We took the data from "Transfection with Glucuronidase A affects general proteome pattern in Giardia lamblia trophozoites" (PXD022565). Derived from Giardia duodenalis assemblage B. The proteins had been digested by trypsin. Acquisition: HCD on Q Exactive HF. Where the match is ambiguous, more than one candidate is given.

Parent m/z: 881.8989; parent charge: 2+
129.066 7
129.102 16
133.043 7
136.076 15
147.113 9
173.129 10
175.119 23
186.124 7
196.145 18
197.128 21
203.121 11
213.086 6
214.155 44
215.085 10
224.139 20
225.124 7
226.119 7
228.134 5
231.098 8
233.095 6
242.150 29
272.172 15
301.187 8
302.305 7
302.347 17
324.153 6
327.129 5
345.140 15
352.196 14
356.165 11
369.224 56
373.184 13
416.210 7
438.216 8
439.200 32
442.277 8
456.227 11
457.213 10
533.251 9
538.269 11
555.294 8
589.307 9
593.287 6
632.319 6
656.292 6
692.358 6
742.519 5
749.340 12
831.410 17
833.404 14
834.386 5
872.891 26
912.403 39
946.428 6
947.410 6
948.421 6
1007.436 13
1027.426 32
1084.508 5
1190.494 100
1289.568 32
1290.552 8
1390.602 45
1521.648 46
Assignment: QLMTVYDYC(+57.02)GYPPR
Match confidence: confident
Close rivals: n/a
PTMs: carbamidomethylation on C9
Elemental formula: C79H115N19O23S2
Theoretical neutral mass: 1761.7855 Da
Error: -1.3 ppm
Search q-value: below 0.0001
Observed mass: 1761.783 Da
Order not shown by the fragments: Q1-L2, G10-Y11
Fragment ions: 175.12 -> y1, 272.17 -> y2, 369.22 -> y3, 589.31 -> y5, 749.34 -> y6, 912.40 -> y7, 1027.43 -> y8, 1190.49 -> y9, 1289.57 -> y10, 1390.60 -> y11, 1521.65 -> y12, 242.15 -> b2, 352.20 -> y3-NH3, 224.14 -> b2-H2O, 225.12 -> b2-NH3, 356.17 -> b3-NH3, 456.23 -> b4-H2O, 457.21 -> b4-NH3, 555.29 -> b5-H2O, 214.16 -> a2, 872.89 -> p-H2O++, 215.09 -> internal-MT-H2O, 233.10 -> internal-MT, 133.04 -> C(cam) immonium, 136.08 -> Y immonium